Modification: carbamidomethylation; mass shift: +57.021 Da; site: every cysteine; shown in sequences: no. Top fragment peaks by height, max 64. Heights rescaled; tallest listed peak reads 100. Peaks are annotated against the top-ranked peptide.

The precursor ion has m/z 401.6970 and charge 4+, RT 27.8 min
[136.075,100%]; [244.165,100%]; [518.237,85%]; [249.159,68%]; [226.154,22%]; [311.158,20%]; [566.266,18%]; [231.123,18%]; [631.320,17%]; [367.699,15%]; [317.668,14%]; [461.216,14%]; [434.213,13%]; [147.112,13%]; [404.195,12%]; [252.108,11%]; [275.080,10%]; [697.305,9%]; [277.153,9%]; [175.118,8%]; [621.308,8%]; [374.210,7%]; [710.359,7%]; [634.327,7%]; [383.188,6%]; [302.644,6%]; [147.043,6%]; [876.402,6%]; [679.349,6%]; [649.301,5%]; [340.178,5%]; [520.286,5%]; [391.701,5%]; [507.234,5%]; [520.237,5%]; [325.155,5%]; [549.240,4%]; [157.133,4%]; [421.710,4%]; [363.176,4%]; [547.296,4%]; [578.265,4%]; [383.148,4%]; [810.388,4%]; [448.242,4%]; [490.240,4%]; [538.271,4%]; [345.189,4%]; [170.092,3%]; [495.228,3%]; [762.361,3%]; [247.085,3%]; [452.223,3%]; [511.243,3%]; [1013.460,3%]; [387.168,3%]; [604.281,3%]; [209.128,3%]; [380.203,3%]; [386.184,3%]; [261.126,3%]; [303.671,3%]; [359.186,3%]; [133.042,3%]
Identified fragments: 133.042 = Imm-C(cam) | 136.075 = Imm-Y | 147.112 = y(1) | 226.154 = y(2)-H2O | 244.165 = y(2) | 249.159 = a(2) | 252.108 = int. HN | 275.080 = int. GGC | 277.153 = b(2) | 325.155 = b(8)(3+) | 380.203 = int. KHN | 383.148 = int. HNM | 386.184 = y(3)-H2O | 387.168 = y(3)-NH3 | 404.195 = y(3) | 421.710 = b(7)(2+) | 452.223 = int. ADKH | 461.216 = y(4) | 495.228 = int. DKHN | 507.234 = y(9)(2+) | 511.243 = int. KHNM | 518.237 = y(5) | 631.320 = y(6) | 710.359 = b(6)-H2O | 762.361 = y(7) | 876.402 = y(8) | 1013.460 = y(9)
Sequences that fit:
1) YIADKHNMLGGCPK, probability 99%
PTMs: only the fixed ones | Monoisotopic mass: 1602.7647 Da | Protein match: Glutathione S-transferase class-mu 26 kDa isozyme (P08515) | Location: 74-87 | Species: Schistosoma japonicum | Observed mass: 1602.759 Da | Order not fixed by the main ion series: Y1-I2, A3-K5

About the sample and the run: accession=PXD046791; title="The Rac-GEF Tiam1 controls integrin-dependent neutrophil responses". This one is from Mus musculus. The sample: material: neutrophils; treatment: fMLP; bait GST-Rac1-G15A; extract: GST-Rac1-G15A pull-down, high-pH reversed-phase fractions. Digestion protease: trypsin. MS instrument: Orbitrap Fusion Lumos | fragmentation: HCD.